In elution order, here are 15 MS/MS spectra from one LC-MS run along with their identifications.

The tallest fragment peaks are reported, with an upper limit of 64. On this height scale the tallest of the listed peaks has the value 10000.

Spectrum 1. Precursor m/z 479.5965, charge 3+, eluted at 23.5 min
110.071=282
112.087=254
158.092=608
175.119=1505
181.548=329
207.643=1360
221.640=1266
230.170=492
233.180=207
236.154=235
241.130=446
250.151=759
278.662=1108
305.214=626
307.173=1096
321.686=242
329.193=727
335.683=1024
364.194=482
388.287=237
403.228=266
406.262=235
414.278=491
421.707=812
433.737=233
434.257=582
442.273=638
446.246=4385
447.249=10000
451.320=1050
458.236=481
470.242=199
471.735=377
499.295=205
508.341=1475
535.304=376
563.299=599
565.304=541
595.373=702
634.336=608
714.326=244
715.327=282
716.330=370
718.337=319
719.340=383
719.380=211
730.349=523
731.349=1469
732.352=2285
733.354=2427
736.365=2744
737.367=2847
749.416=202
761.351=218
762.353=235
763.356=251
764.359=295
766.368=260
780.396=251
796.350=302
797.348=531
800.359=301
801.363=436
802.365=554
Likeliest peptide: (+304.21)-HGGGGGDSGK(+304.21) [99%]
Molecular formula: C47[13C]14H99N15[15N]4O20
Theoretical neutral mass: 1435.7665 Da
Explained intensity: 22%
Cleavages seen: 9 of 9
Assignments:
110.071 immonium H
221.640 b1++
250.151 b2++
278.662 b3++
305.214 cleaved tag
307.173 b4++
335.683 b5++
364.194 b6++
414.278 a1
421.707 b7++
442.273 b1
451.320 y1
499.295 b2
508.341 y2
595.373 y3
749.416 y5-H2O

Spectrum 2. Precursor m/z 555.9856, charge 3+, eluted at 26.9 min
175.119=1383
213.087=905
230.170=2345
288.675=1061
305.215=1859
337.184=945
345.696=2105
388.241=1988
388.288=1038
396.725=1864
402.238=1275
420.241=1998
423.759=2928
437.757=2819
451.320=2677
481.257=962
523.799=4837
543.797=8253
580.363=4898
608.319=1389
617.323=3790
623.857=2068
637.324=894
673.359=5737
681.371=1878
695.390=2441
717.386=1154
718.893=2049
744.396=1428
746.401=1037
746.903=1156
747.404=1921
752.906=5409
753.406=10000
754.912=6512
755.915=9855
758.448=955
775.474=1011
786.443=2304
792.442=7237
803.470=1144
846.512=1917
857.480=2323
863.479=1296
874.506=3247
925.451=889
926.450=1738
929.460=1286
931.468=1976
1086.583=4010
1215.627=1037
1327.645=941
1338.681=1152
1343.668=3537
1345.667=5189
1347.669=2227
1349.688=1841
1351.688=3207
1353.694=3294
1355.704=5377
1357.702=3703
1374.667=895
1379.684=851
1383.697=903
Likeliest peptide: (+304.21)-DRNLAPDEK(+304.21) [99%]
Molecular formula: C59[13C]14H122N16[15N]4O23
Theoretical neutral mass: 1664.9343 Da
Explained intensity: 39%
Cleavages seen: 8 of 8
Assignments:
288.675 b2++
305.215 cleaved tag
337.184 b3-NH3++
345.696 b3++
396.725 y4++
402.238 b4++
420.241 b1
437.757 b5++
451.320 y1
543.797 b7++
580.363 y2
608.319 b8++
623.857 y8++
673.359 b3-NH3
695.390 y3
775.474 a4
786.443 b4-NH3
792.442 y4
803.470 b4
846.512 a5
857.480 b5-NH3
863.479 y5
874.506 b5
1086.583 b7
1215.627 b8

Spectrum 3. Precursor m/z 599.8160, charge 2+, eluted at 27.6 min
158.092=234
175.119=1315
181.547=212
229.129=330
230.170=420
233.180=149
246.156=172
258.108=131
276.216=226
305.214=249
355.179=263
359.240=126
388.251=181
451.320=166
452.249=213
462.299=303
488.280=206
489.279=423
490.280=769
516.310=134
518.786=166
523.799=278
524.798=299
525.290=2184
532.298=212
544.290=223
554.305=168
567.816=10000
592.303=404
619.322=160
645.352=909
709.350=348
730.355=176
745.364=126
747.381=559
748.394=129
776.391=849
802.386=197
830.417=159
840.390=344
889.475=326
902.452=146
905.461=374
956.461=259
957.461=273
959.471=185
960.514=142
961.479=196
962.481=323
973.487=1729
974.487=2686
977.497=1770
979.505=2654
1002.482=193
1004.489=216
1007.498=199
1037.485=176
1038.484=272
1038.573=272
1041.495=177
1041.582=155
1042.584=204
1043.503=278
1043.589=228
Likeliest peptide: (+304.21)-M(+15.99)QEMIAR [90%]
Molecular formula: C43[13C]7H88N12[15N]2O15S2
Theoretical neutral mass: 1197.6171 Da
Explained intensity: 46%
Cleavages seen: 6 of 6
Assignments:
158.092 y1-NH3
175.119 y1
229.129 y2-NH3
246.156 y2
305.214 cleaved tag
359.240 y3
452.249 b1
490.280 y4
516.310 b2-CH4SO
567.816 prec-CH4SO++
619.322 y5
645.352 b3-CH4SO
709.350 b3
730.355 y6-NH3
747.381 y6
776.391 b4-CH4SO
840.390 b4
889.475 b5-CH4SO
960.514 b6-CH4SO

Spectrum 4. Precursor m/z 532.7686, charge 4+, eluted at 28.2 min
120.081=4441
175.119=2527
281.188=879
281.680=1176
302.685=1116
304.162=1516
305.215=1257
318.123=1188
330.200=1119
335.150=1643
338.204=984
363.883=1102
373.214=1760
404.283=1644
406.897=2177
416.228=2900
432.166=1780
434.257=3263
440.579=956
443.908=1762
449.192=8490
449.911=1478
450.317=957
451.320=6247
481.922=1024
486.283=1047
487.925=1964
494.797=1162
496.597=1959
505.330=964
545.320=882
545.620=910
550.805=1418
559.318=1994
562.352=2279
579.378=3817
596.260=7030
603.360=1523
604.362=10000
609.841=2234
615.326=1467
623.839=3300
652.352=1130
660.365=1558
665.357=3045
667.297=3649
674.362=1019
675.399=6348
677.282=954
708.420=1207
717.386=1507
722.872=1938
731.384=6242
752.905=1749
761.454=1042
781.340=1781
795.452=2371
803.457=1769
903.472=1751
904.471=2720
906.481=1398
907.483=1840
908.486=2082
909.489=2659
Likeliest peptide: (+304.21)-RRELEEETNAFNC(+57.02)R [99%]
Molecular formula: C81[13C]7H143N27[15N]2O30S
Theoretical neutral mass: 2127.0452 Da
Explained intensity: 45%
Cleavages seen: 9 of 13
Assignments:
120.081 immonium F
175.119 y1
305.215 cleaved tag
318.123 y2-NH3
330.200 b5+++
335.150 y2
373.214 b6+++
416.228 b7+++
432.166 y3-NH3
449.192 y3
449.911 b8+++
486.283 b5-NH3++
487.925 b9+++
494.797 b5++
550.805 b6-NH3++
559.318 b6++
596.260 y4
615.326 b7-NH3++
623.839 b7++
665.357 b8-H2O++
667.297 y5
674.362 b8++
722.872 b9-NH3++
731.384 b9++
781.340 y6

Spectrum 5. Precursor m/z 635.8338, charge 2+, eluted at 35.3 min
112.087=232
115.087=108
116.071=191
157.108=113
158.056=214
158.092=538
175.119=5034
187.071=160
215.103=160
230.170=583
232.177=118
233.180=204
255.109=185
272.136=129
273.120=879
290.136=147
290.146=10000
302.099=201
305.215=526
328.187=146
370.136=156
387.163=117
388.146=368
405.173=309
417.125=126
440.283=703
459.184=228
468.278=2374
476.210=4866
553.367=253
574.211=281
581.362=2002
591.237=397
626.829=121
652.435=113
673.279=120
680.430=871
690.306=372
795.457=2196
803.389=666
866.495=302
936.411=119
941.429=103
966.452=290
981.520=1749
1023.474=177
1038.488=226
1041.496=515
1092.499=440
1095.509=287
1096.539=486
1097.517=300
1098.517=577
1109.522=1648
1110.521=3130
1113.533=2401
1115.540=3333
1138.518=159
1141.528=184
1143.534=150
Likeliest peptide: (+304.21)-YIVDADDR [99%]
Molecular formula: C49[13C]7H88N12[15N]2O19
Theoretical neutral mass: 1269.6526 Da
Explained intensity: 70%
Cleavages seen: 7 of 7
Assignments:
112.087 immonium R-NH3
157.108 y1-H2O
158.092 y1-NH3
175.119 y1
187.071 internal DA
215.103 internal VD
272.136 y2-H2O
273.120 y2-NH3
290.146 y2
302.099 internal DAD
305.215 cleaved tag
328.187 internal IVD
387.163 y3-H2O
388.146 y3-NH3
405.173 y3
417.125 internal DADD
440.283 a1
459.184 y4-NH3
468.278 b1
476.210 y4
553.367 a2
574.211 y5-NH3
581.362 b2
591.237 y5
626.829 prec-H2O++
652.435 a3
673.279 y6-NH3
680.430 b3
690.306 y6
795.457 b4
803.389 y7
866.495 b5
981.520 b6
1096.539 b7

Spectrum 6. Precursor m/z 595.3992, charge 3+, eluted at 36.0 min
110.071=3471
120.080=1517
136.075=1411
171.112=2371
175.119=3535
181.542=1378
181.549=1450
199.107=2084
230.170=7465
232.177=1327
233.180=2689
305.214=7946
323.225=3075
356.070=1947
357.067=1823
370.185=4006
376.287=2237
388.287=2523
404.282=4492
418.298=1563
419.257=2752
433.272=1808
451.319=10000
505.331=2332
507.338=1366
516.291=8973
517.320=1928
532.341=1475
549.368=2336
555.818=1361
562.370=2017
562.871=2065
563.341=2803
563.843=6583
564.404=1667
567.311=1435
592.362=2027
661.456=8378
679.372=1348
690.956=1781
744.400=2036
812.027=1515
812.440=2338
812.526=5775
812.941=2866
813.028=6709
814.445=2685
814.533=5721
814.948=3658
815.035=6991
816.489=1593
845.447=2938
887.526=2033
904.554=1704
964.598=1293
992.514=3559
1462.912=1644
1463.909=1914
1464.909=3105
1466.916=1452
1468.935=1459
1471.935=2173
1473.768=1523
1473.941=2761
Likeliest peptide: (+304.21)-VTSVK(+304.21)PLK(+304.21) [99%]
Molecular formula: C64[13C]21H149N13[15N]6O20
Theoretical neutral mass: 1783.1753 Da
Explained intensity: 23%
Cleavages seen: 6 of 7
Assignments:
305.214 cleaved tag
376.287 a1
404.282 b1
451.319 y1
505.331 b2
562.370 b5++
562.871 b5++ M+1
564.404 y2
592.362 b3
661.456 y3
690.956 y7++

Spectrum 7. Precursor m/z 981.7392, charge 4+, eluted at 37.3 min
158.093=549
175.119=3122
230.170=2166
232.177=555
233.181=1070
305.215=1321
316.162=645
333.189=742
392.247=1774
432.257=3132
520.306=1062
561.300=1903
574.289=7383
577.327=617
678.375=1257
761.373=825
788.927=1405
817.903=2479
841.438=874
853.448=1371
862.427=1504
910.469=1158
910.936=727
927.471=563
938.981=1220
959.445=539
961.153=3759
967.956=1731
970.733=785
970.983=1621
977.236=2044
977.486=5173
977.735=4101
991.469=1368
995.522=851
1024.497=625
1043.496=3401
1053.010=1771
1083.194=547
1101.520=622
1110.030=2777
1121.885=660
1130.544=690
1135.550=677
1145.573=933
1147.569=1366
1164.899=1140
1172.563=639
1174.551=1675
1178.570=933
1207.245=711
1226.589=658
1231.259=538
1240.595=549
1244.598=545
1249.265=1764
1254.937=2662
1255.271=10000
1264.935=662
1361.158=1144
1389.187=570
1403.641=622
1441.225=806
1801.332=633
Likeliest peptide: (+304.21)-SQGTYSDTK(+304.21)ENGINGELTSADRETAEEVSAR [99%]
Molecular formula: C149[13C]14H265N43[15N]4O64
Theoretical neutral mass: 3922.9278 Da
Explained intensity: 73%
Cleavages seen: 22 of 30
Assignments:
158.093 y1-NH3
175.119 y1
305.215 cleaved tag
316.162 y3-NH3
333.189 y3
392.247 b1
432.257 y4
520.306 b2
561.300 y5
574.289 y10++
577.327 b3
678.375 b4
761.373 y7
788.927 b9++
817.903 y15++
841.438 b5
853.448 b10++
862.427 y8
910.469 b11++
910.936 y17++
927.471 y23+++
938.981 b12++
959.445 y18-NH3++
961.153 y24+++
967.956 y18++
977.236 prec-H2O++++
977.486 prec-NH3++++
977.735 prec-NH3++++ M+1
991.469 y9
995.522 b13++
1024.497 y19++
1043.496 b7
1053.010 y20++
1101.520 y21-NH3++
1110.030 y21++
1121.885 b26+++
1130.544 y10-NH3
1135.550 y29+++
1145.573 b16++
1147.569 y10
1164.899 b27+++
1174.551 y22++
1244.598 y11-H2O
1389.187 b21++
1403.641 y13-NH3
1441.225 y24++

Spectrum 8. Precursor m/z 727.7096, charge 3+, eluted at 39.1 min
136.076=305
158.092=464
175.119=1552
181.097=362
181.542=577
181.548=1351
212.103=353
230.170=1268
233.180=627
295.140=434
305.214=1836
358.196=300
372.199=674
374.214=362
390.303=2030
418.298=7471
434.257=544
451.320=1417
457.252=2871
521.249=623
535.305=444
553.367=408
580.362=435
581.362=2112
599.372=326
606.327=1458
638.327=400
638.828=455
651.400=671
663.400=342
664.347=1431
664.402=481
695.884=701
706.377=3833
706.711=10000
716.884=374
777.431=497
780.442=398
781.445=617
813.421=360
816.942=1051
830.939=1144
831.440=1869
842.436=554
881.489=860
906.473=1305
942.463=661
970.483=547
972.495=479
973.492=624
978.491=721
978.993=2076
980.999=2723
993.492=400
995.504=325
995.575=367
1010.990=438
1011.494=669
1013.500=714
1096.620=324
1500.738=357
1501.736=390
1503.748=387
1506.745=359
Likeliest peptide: (+304.21)-ETELELREQLDM(+15.99)AGAR [90%]
Molecular formula: C84[13C]7H154N24[15N]2O33S
Theoretical neutral mass: 2180.1068 Da
Explained intensity: 33%
Cleavages seen: 9 of 15
Assignments:
158.092 y1-NH3
175.119 y1
305.214 cleaved tag
374.214 y4
434.257 b1
457.252 y5-CH4SO
521.249 y5
535.305 b2
606.327 y11-CH4SO++
638.327 y11++
638.828 y11++ M+1
664.347 b3
706.377 prec-CH4SO+++
716.884 b9++
777.431 b4
813.421 y8-CH4SO
830.939 b11++
831.440 b11++ M+1
906.473 b5
942.463 y9-CH4SO
1500.738 y13-NH3
1501.736 y13-NH3 M+1

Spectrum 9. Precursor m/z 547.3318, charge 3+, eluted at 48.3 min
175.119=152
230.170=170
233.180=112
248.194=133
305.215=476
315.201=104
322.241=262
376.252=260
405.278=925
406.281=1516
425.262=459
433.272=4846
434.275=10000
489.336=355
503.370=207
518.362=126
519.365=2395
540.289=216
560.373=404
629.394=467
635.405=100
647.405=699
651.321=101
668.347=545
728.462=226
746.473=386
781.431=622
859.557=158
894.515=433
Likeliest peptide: (+304.21)-ALASVLLQDHIR [99%]
Molecular formula: C67[13C]7H127N19[15N]2O20
Theoretical neutral mass: 1638.9742 Da
Explained intensity: 22%
Cleavages seen: 10 of 11
Assignments:
175.119 y1
305.215 cleaved tag
376.252 b1
425.262 y3
489.336 b2
540.289 y4
560.373 b3
629.394 b4-H2O
647.405 b4
651.321 y5-NH3
668.347 y5
728.462 b5-H2O
746.473 b5
781.431 y6
859.557 b6
894.515 y7

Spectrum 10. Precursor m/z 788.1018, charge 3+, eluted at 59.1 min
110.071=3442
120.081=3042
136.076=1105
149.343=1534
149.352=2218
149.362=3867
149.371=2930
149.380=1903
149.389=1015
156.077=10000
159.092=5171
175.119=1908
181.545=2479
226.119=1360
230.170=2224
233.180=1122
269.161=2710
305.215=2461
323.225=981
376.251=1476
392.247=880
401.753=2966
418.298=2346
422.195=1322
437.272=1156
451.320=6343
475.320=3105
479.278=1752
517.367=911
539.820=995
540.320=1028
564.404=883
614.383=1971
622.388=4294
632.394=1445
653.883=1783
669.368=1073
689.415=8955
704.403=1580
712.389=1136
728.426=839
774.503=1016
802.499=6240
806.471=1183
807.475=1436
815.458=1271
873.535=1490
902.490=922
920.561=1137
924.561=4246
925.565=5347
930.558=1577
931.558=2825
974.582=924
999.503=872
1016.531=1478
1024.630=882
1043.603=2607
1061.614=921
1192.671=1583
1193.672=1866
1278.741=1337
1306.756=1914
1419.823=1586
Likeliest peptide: (+304.21)-LVDGLATSWVNSSNYK(+304.21) [99%]
Molecular formula: C94[13C]14H170N22[15N]4O32
Theoretical neutral mass: 2361.2826 Da
Explained intensity: 34%
Cleavages seen: 14 of 15
Assignments:
136.076 immonium Y
159.092 immonium W
305.215 cleaved tag
418.298 b1
451.320 y1
517.367 b2
614.383 y2
632.394 b3
689.415 b4
728.426 y3
774.503 a5
802.499 b5
815.458 y4
873.535 b6
902.490 y5
974.582 b7
999.503 y6-NH3
1016.531 y6
1043.603 b8-H2O
1061.614 b8

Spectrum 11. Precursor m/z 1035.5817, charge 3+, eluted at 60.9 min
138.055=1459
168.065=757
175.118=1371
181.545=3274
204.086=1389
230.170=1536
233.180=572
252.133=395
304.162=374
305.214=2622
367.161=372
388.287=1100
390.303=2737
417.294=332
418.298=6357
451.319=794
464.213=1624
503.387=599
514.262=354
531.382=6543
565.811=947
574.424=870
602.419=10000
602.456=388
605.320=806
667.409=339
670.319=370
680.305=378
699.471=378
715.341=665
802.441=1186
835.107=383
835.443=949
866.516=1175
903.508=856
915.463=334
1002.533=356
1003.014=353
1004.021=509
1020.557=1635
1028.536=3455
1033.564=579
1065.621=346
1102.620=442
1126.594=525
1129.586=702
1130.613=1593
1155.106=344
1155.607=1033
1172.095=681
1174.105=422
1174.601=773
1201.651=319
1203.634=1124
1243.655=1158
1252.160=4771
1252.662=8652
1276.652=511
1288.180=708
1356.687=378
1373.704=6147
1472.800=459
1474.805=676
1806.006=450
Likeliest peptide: (+304.21)-LLAPPGPDSFK(+304.21)PFTPESLANIER [99%]
Molecular formula: C131[13C]14H228N30[15N]4O40
Theoretical neutral mass: 3103.7203 Da
Explained intensity: 74%
Cleavages seen: 15 of 22
Assignments:
175.118 y1
252.133 internal PPG
304.162 y2
305.214 cleaved tag
367.161 internal PGPD
390.303 a1
418.298 b1
464.213 internal PPGPD
503.387 a2
514.262 y4-NH3
531.382 b2
574.424 a3
602.419 b3
667.409 internal SFK(+304.21)
699.471 b4
802.441 y7
835.107 y20+++
835.443 y20+++ M+1
866.516 b11++
903.508 y13++
1020.557 y15++
1028.536 y9
1065.621 b8
1126.594 y17++
1129.586 y10
1155.106 y18++
1203.634 y19++
1243.655 y20-NH3++
1252.160 y20++
1252.662 y20++ M+1
1276.652 y11
1356.687 y12-NH3
1373.704 y12
1806.006 y13

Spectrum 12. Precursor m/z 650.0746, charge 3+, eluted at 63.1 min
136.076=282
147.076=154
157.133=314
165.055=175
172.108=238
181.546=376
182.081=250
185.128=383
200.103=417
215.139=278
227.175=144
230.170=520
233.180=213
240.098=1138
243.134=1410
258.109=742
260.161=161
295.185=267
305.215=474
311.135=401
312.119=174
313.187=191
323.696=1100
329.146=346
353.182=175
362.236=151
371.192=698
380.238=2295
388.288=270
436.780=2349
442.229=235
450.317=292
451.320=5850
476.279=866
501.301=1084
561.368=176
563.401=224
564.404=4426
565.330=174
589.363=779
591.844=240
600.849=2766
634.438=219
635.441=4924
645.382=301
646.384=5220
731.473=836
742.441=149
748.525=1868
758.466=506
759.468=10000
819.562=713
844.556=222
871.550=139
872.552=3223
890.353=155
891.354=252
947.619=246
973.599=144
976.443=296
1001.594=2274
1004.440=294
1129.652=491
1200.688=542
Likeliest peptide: (+304.21)-GNLGLLEQAIALK(+304.21) [99%]
Molecular formula: C76[13C]14H156N18[15N]4O24
Theoretical neutral mass: 1947.2014 Da
Explained intensity: 77%
Cleavages seen: 12 of 12
Assignments:
157.133 internal AI-CO
172.108 internal QA-CO
185.128 internal AI
200.103 internal QA
215.139 internal LE-CO
227.175 internal LL
240.098 internal EQ-H2O
243.134 internal LE
258.109 internal EQ
305.215 cleaved tag
311.135 internal EQA-H2O
313.187 internal QAI
329.146 internal EQA
353.182 internal LEQ-H2O
362.236 b1
371.192 internal LEQ
442.229 internal LEQA
451.320 y1
476.279 b2
561.368 a3
564.404 y2
589.363 b3
635.441 y3
646.384 b4
731.473 a5
742.441 b5-NH3
748.525 y4
759.468 b5
819.562 y5
844.556 a6
872.552 b6
947.619 y6
973.599 a7
1001.594 b7
1129.652 b8
1200.688 b9

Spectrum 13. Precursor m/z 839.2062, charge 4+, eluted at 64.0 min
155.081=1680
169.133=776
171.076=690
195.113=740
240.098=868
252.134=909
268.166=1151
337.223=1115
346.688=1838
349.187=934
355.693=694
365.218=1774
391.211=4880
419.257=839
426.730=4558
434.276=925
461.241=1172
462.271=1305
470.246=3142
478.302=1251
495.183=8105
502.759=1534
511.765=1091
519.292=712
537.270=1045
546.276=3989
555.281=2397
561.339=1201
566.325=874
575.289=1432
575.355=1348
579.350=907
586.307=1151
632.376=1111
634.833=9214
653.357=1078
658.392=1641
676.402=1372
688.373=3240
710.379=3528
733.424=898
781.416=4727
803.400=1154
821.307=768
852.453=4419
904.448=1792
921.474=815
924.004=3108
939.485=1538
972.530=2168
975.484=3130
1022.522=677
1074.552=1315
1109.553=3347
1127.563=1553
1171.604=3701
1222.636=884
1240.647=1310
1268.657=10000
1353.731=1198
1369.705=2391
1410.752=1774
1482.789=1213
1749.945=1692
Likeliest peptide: (+304.21)-NFSGAASTSLLGPPPGLLTPPVATDLSQNAR [99%]
Molecular formula: C142[13C]7H242N38[15N]2O47
Theoretical neutral mass: 3352.7952 Da
Explained intensity: 68%
Cleavages seen: 23 of 30
Assignments:
155.081 internal GP
195.113 internal PP
252.134 internal GPP
268.166 internal LGP
349.187 internal GPPP
365.218 internal LGPP
419.257 b1
462.271 internal PPPGL
470.246 y4-H2O
478.302 internal PPGLL
566.325 b2
575.289 y5
575.355 internal PPPGLL
579.350 internal PPGLLT
586.307 y11++
634.833 y12++
653.357 b3
688.373 y6
710.379 b4
781.416 b5
803.400 y7
852.453 b6
904.448 y8
921.474 b7-H2O
924.004 y18++
939.485 b7
972.530 y19++
975.484 y9
1022.522 b8-H2O
1074.552 y10
1109.553 b9-H2O
1127.563 b9
1171.604 y11
1222.636 b10-H2O
1240.647 b10
1268.657 y12
1353.731 b11
1369.705 y13
1410.752 b12
1482.789 y14
1749.945 y17

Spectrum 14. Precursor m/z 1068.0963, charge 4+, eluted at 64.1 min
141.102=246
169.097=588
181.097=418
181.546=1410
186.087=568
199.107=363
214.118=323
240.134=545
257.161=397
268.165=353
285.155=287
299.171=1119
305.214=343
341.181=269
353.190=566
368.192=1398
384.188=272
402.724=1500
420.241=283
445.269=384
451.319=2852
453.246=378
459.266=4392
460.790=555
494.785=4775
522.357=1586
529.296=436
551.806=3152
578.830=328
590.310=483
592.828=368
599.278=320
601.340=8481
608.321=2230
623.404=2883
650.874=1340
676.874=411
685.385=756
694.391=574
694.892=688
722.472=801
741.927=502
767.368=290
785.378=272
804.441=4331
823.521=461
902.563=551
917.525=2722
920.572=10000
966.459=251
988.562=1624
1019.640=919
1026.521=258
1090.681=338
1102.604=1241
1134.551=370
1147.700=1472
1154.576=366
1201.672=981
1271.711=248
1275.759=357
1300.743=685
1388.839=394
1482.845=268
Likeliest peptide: (+304.21)-DSTPVIANVVSLASAPAAQPTANTNSVLQGAVPTVTAK(+304.21) [99%]
Molecular formula: C174[13C]14H316N46[15N]4O61
Theoretical neutral mass: 4268.3513 Da
Explained intensity: 58%
Cleavages seen: 19 of 37
Assignments:
141.102 internal AP-CO
169.097 internal AP
181.097 internal TP-H2O
186.087 internal AN
199.107 internal TP
214.118 internal NV
240.134 internal APA
268.165 internal AVP
285.155 internal ANV
299.171 internal IAN
305.214 cleaved tag
368.192 internal PAAQ
384.188 internal PTAN
420.241 b1
451.319 y1
460.790 y6++
522.357 y2
590.310 b3-H2O
599.278 internal PTANTN
608.321 b3
623.404 y3
722.472 y4
804.441 b5
823.521 y5
902.563 y6-H2O
917.525 b6
920.572 y6
988.562 b7
1019.640 y7
1090.681 y8
1102.604 b8
1147.700 y9
1201.672 b9
1275.759 y10
1300.743 b10
1388.839 y11
1482.845 b12-H2O

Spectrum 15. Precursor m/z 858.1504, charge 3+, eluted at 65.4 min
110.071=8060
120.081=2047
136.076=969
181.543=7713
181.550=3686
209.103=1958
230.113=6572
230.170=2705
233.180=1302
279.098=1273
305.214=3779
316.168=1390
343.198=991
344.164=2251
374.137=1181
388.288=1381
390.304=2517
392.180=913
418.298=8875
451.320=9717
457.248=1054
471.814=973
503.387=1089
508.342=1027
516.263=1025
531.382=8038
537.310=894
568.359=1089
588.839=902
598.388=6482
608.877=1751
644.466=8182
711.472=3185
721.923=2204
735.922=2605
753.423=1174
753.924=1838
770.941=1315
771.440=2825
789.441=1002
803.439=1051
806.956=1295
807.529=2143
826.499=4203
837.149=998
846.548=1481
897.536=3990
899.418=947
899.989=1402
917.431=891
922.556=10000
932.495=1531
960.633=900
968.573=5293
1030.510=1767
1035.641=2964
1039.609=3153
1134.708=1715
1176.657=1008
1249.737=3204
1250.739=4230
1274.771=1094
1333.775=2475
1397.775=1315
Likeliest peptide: (+304.21)-LIIYDIVDM(+15.99)HAAADIFK(+304.21) [99%]
Molecular formula: C107[13C]14H192N22[15N]4O32S
Theoretical neutral mass: 2571.4268 Da
Explained intensity: 62%
Cleavages seen: 16 of 16
Assignments:
110.071 immonium H
120.081 immonium F
136.076 immonium Y
209.103 internal HA
279.098 internal YD
305.214 cleaved tag
390.304 a1
392.180 internal IYD
418.298 b1
451.320 y1
503.387 a2
531.382 b2
588.839 y8++
598.388 y2
644.466 b3
711.472 y3
807.529 b4
826.499 y4
897.536 y5
922.556 b5
968.573 y6
1035.641 b6
1039.609 y7
1134.708 b7
1249.737 b8
1250.739 b8 M+1

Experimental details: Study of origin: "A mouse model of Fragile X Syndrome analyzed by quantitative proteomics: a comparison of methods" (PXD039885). In terms of species, the sample is from Mus musculus. The study compares seven quantitative proteomics strategies (label-free DDA, BoxCar, DIA, and several TMTpro methods including MS2, SPS-MS3, real-time search and complementary ion quantification) on cerebellum from wild type and Fmr1 knockout mice, a model of Fragile X Syndrome. Four biological replicates per genotype, each pooled from three mice, were prepared. In TMT runs all samples of both genotypes are multiplexed in one run. Recorded for this sample: material: cerebellum; tmt mix: wild type and Fmr1 knockout. Peptides were generated by digestion with trypsin. The measurements used Orbitrap Eclipse as the mass spectrometer and HCD for fragmentation.